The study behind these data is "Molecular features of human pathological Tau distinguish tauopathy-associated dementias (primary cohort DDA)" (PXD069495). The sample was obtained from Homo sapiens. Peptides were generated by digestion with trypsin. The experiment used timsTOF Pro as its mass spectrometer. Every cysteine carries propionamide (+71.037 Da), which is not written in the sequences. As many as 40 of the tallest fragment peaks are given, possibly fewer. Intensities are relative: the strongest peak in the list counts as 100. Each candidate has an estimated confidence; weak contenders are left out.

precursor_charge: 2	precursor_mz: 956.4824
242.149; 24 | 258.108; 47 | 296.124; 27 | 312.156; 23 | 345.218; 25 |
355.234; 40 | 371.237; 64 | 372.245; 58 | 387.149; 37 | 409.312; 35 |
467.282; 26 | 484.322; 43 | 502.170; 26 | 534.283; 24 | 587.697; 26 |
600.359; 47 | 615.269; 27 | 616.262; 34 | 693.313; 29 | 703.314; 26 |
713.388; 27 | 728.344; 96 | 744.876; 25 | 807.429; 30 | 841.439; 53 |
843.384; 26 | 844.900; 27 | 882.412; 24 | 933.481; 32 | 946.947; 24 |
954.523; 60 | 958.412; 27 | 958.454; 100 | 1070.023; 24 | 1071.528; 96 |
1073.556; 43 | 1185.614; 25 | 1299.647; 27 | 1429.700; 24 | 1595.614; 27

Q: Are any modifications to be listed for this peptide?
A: No modifications to list.

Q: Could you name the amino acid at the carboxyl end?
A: Arginine (R).

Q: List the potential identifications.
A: ILQEEDLIDEDDIPVR
P(correct): 0.99

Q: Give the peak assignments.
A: [(958.454, "y8+"), (728.344, "b6+"), (1071.528, "y9+"), (371.237, "y3+"), (954.523, "b8+"), (841.439, "b7+"), (258.108, "internal QE"), (484.322, "y4+"), (355.234, "b3+"), (387.149, "internal QEE"), (1299.647, "y11+"), (843.384, "y14++"), (242.149, "internal LQ")]

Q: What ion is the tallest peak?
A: The peak at m/z 958.454 belongs to y8+, i.e. the last 8 residues (DEDDIPVR), charge 1+.

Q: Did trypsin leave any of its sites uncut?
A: None present.